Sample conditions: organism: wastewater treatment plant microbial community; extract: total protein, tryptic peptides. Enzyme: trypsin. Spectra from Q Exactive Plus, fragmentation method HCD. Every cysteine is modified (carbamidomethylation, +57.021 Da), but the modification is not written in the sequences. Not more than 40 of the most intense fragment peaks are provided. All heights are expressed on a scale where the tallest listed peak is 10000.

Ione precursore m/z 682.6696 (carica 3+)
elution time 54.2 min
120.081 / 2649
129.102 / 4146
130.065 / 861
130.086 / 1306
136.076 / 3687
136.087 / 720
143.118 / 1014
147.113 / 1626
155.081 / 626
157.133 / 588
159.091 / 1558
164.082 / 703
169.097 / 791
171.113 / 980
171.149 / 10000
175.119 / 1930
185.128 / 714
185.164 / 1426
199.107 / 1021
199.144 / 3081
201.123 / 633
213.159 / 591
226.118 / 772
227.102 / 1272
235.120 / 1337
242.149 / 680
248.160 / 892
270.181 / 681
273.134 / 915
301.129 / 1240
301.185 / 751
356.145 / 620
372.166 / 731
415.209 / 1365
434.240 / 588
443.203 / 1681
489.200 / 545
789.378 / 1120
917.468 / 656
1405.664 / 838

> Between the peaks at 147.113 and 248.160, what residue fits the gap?
The gap equals 101.047 and corresponds to threonine (T), which has a residue mass of 101.048.

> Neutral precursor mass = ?
It comes to 2044.987 Da, via (m/z − 1.00728) × 3.

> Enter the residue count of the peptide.
It contains 17 residues.

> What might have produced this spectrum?
VVAAYHPEFDKPEEWTK (confident, 99%)

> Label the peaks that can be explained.
120.081 is immonium F, 129.102 is y1-H2O, 130.086 is y1-NH3, 136.076 is immonium Y, 143.118 is internal VA-CO, 147.113 is y1, 159.091 is immonium W, 171.113 is internal VA, 171.149 is a2, 199.107 is internal PE-CO, 199.144 is b2, 227.102 is internal PE, 235.120 is internal HP, 242.149 is internal VAA, 248.160 is y2, 270.181 is b3, 273.134 is internal YH-CO, 301.129 is internal YH, 356.145 is internal PEE, 372.166 is internal AYH, 434.240 is y3, 443.203 is internal AAYH, 489.200 is internal PEFD, 789.378 is y6, 917.468 is y7, 1405.664 is y11